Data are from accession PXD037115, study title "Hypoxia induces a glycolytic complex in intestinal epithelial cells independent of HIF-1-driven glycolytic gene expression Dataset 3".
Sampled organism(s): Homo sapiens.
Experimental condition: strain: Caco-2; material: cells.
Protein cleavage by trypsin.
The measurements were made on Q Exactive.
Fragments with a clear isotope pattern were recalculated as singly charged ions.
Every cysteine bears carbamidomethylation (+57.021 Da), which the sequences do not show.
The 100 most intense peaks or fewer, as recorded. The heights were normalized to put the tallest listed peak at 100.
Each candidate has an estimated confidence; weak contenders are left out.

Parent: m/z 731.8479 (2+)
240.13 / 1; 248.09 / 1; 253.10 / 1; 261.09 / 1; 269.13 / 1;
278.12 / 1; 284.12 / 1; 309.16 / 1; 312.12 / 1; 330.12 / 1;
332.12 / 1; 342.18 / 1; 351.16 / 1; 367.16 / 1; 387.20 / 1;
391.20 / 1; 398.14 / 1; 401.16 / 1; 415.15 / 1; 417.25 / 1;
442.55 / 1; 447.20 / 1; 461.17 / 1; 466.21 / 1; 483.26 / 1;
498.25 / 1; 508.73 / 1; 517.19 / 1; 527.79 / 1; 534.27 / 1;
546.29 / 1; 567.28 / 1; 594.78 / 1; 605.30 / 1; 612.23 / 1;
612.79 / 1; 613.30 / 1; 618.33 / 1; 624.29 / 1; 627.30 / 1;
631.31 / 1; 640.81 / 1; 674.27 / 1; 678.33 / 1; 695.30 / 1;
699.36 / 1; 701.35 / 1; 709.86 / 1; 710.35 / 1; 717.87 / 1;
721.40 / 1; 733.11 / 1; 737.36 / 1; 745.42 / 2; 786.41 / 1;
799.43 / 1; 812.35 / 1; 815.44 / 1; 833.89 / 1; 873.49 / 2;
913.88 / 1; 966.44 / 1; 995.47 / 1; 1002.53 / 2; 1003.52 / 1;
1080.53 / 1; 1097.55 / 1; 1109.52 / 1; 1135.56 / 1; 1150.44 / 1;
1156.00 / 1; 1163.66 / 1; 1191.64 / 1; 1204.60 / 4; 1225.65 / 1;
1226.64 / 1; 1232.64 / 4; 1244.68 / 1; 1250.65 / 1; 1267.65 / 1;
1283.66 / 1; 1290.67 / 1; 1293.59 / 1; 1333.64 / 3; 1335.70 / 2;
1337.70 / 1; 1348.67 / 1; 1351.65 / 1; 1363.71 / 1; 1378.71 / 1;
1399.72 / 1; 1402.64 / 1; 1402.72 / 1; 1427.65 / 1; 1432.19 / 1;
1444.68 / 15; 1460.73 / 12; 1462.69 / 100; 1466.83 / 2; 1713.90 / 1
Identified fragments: 417.25 y3 | 546.29 y4 | 745.42 y6 | 873.49 y7 | 1002.53 y8 | 567.28 y9++ | 1204.60 y10 | 1333.64 y11 | 330.12 b3 | 461.17 b4 | 312.12 b3-H2O | 1462.69 precursor
ID: EEAMEQKAELER 0.90
Mass error: +2.9 ppm
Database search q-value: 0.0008
From protein: Myosin-9 (MYH9, P35579)
Location: 1486-1497
Species: Homo sapiens
Peptide ends: one end was not made by the enzyme
Stretches of unproven order: K7-A8, L10-R12